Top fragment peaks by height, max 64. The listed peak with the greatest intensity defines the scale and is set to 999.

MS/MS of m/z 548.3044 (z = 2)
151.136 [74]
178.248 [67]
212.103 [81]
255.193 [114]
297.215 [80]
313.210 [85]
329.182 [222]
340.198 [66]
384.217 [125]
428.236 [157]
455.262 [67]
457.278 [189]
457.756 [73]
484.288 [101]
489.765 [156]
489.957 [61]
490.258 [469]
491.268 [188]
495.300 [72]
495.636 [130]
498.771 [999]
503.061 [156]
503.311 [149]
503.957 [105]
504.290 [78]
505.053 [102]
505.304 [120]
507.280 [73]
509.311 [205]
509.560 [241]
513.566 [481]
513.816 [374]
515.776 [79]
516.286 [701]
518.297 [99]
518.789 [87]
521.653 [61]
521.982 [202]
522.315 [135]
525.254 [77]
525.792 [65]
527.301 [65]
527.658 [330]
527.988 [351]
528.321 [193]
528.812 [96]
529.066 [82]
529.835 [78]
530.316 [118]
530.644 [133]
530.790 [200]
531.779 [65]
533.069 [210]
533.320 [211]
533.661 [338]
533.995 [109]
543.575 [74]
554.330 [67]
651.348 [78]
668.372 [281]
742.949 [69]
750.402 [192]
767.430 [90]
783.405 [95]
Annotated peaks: 329.182 is y3, 457.278 is y4, 554.330 is y5, 668.372 is y6, 783.405 is y7, 313.210 is b2, 428.236 is b3, 767.430 is b6, 384.217 is b6^2, 489.765 is b8^2, 651.348 is y6-NH3, 525.254 is b4-NH3, 750.402 is b6-NH3
Hits: {"RRDNPKPNV": "high"}
Molecular formula: C45H78N18O14; Calculated mass: 1094.5945 Da; Precursor error: -0.2 ppm; Share of listed intensity explained: 17%; Backbone bonds with an ion: 6 of 8; Precursor neutral mass: 1094.594 Da

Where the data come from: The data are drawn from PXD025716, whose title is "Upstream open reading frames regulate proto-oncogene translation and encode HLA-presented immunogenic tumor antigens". Source species: Homo sapiens. Immunopeptidome study searching for HLA class I ligands derived from upstream open reading frames (uORFs) in malignant and benign tissues to find tumor-associated antigens. This deposit holds only benign CD34-enriched hematopoietic progenitor cells from five donors, each measured in 3 to 5 technical replicate injections. Conditions of this sample: material: CD34-enriched hematopoietic progenitor cells from mobilized blood; clinical group: benign (no hematological malignancy); extract: HLA class I peptides (W6/32 immunoaffinity); method: nano-LC-MS/MS, Orbitrap Fusion Lumos, CID, positive. The spectra come from peptides that were not subjected to protease digestion. Dissociation method: CID.